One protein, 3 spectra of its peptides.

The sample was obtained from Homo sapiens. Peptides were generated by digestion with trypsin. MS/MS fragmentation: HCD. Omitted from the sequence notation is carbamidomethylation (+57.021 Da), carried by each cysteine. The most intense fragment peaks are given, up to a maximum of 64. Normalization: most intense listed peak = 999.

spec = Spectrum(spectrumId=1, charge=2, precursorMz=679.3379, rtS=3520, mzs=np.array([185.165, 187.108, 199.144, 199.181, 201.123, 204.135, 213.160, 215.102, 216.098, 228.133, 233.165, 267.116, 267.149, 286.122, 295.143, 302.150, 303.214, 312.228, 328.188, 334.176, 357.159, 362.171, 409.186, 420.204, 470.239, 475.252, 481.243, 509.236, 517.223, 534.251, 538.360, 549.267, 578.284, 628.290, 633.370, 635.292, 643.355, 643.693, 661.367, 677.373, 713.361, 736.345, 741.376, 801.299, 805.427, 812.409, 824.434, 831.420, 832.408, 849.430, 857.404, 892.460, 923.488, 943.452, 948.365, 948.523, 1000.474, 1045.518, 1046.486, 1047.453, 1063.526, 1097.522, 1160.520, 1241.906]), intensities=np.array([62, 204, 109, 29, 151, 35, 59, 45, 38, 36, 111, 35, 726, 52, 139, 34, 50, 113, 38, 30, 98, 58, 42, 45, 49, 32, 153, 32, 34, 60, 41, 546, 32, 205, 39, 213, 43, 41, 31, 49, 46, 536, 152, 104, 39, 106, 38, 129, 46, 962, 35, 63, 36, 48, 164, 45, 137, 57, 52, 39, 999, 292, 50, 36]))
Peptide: FFN(+0.98)VLTTNTDGK
Conf.: 99%
Assignments:
ion	m/z
VL-28 internal	185.165
y2-17	187.108
y2	204.135
VL internal	213.160
N(+0.98)V internal	215.102
TN internal	216.098
a2	267.149
b2	295.143
N(+0.98)VL internal	328.188
FN(+0.98)V internal	362.171
y4	420.204
FN(+0.98)VL internal	475.252
a4	481.243
b4	509.236
y5-17	517.223
y5	534.251
y6	635.292
y7	736.345
y8-18	831.420
y8-17	832.408
y8	849.430
y10-18	1045.518
y10-17	1046.486
y10	1063.526

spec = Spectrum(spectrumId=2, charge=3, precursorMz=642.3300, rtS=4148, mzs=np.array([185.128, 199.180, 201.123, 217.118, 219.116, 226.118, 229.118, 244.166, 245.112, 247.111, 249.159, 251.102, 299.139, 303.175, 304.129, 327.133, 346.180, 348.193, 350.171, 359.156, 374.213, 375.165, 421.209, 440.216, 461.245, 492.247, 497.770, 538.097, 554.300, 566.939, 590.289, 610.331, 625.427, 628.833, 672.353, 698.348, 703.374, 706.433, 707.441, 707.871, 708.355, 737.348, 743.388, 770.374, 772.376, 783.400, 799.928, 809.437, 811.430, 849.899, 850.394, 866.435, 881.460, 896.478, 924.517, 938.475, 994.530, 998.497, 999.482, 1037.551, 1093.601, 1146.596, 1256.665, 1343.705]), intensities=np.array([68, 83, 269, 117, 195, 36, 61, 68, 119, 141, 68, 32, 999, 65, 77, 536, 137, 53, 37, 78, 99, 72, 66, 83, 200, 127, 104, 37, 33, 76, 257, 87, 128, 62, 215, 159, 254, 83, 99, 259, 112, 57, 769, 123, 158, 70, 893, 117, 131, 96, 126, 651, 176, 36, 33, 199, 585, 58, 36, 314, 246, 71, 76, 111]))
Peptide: YYIAASYVKYLESAGAR
Conf.: 99%
Assignments:
ion	m/z
IA internal	185.128
SY internal	251.102
a2	299.139
y3	303.175
b2	327.133
YIA internal	348.193
SYV internal	350.171
y4	374.213
ASYV internal	421.209
b3	440.216
y5	461.245
y9(2+)	497.770
YVKY internal	554.300
y6	590.289
y11(2+)	628.833
y12(2+)	672.353
y7	703.374
y13(2+)	707.871
y14(2+)	743.388
y15(2+)	799.928
y8	866.435
y16(2+)	881.460
y9	994.530
y10	1093.601
y11	1256.665
y12	1343.705

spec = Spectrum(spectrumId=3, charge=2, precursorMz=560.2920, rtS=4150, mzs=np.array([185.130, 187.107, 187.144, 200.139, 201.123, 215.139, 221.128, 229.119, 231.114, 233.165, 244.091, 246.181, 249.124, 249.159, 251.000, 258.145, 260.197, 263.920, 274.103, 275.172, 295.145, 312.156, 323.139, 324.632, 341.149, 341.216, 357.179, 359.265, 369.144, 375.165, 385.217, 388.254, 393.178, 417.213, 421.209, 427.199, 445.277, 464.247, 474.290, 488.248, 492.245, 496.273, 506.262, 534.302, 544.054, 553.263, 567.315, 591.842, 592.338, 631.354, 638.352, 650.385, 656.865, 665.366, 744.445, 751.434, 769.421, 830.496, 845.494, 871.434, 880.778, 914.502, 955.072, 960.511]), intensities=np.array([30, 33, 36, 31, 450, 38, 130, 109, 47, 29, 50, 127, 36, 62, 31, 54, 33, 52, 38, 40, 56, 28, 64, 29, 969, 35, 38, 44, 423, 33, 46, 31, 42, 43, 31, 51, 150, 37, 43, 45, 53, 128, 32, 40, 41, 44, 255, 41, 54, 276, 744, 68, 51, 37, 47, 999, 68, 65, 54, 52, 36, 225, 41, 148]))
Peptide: (+42.01)-YYIAASYVK
Conf.: 99%
Assignments:
ion	m/z
IA internal	185.130
y2	246.181
a2	341.149
b2	369.144
AASY internal	393.178
ASYV internal	421.209
y4	496.273
b4	553.263
y5	567.315
y6	638.352
y7	751.434
y8	914.502

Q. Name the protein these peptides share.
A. Gamma-glutamyl hydrolase (GGH, Q92820).

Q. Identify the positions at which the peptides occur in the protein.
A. YYIAASYVK (54-62), YYIAASYVKYLESAGAR (54-70), FFNVLTTNTDGK (213-224).

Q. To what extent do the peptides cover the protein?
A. The sequence coverage is 29 of 318 residues, equal to 9%.